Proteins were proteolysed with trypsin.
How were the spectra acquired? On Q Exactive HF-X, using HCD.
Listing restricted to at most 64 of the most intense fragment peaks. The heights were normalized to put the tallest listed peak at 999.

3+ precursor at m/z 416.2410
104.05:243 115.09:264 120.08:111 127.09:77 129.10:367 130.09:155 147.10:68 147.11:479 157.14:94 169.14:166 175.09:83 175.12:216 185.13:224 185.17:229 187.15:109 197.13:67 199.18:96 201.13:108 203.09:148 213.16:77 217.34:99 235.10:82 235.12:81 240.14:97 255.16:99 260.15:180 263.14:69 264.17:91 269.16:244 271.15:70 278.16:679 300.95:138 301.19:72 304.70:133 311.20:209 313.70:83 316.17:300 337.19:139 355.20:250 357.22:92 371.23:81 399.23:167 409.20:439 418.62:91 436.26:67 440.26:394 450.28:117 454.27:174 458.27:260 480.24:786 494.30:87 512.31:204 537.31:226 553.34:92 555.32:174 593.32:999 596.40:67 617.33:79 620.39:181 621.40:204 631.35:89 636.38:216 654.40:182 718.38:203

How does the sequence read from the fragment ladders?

The precursor has m/z 416.2410 and charge 3+, which gives a neutral mass of 1245.701 Da.

y fragments, read from the C-terminus, starting with one water and one proton (19.018):
y1 147.11: +128.09 = K
y2 278.16: +131.05 = M
y3 409.20: +131.04 = M
y4 480.24: +71.04 = A
y5 593.32: +113.08 = L/I
Going from the last y ion to the whole peptide (MH+): 653.39 = an open gap

The b-ion series, read from the N-terminus, with a start of 1.007 (one proton):
b ion 458.27: +457.26 = an open gap
b ion 555.32: +97.05 = P
b ion 654.40: +99.08 = V

So far the sequence reads <gap 457.26>PVLAMMK, with masses in place of the unread parts. L stands for leucine or isoleucine, which have the same mass.

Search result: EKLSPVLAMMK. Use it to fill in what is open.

EKLS accounts for the 457.26 gap (calc. 457.254).
Calculated mass 1245.683 Da; observed 1245.701 Da.

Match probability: 0.99
Peak identities: y1 at 147.11, y2 at 278.16, y3 at 409.20, y4 at 480.24, y5 at 593.32, b4 at 458.27, b5 at 555.32, b6 at 654.40, y1-18 at 129.10, y1-17 at 130.09, b2-18 at 240.14, b4-18 at 440.26, b5-18 at 537.31, b5-18^2+ at 269.16, b6-18 at 636.38, LA-28 internal at 157.14, PV-28 internal at 169.14, AM-28 internal at 175.09, LA internal at 185.13, VL-28 internal at 185.17, PV internal at 197.13, LS internal at 201.13, AM internal at 203.09, VL internal at 213.16, LAM internal at 316.17, M immonium at 104.05